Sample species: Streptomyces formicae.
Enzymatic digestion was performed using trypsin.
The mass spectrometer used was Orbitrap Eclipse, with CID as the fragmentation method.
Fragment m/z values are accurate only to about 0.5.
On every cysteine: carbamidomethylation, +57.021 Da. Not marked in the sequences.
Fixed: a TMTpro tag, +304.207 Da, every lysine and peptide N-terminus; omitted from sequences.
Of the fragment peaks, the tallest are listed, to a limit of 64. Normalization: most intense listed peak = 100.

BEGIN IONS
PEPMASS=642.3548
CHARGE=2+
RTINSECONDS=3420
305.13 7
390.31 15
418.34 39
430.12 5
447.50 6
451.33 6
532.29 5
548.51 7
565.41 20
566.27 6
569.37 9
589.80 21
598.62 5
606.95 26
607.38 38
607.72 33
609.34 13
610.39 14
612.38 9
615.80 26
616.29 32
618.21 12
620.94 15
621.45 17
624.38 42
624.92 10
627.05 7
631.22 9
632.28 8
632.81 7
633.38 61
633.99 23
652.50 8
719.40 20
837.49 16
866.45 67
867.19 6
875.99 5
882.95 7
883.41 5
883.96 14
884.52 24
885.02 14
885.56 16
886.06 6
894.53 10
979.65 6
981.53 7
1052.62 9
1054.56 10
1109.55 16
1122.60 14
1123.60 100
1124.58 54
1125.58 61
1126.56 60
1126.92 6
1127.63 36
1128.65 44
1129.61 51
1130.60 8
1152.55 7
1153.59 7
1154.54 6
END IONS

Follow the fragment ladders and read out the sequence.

The 2+ precursor ion, m/z 642.3548, has neutral mass 1282.695 Da.

b series, read from the N-terminus, starting from a proton (1.007):
b1 418.34: +417.33 = L/I with the terminal +304.21
b2 565.41: +147.07 = F
b(n) 837.49: +272.08 = an unread stretch
b(n) 894.53: +57.04 = G
b(n) 981.53: +87.00 = S
b(n) 1052.62: +71.09 = A
b(n) 1109.55: +56.93 = G
What is left from the last b ion to MH+ less water: 156.14 = R

Partial sequence: LF[272.08 Da]GSAGR. L is written for L/I.

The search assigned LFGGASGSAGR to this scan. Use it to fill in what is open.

The gap of 272.08 is GGAS, calculated 272.112.
Peptide mass: 1282.695 Da (calculated).

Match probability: 99%
Fragment matches: 866.45 y10, 633.38 precursor-H2O++, 418.34 b1, 719.40 y9, 565.41 b2, 1109.55 b10, 837.49 b6, 390.31 a1 or y4, 894.53 b7, 1052.62 b9, 981.53 b8, 566.27 b2 isotope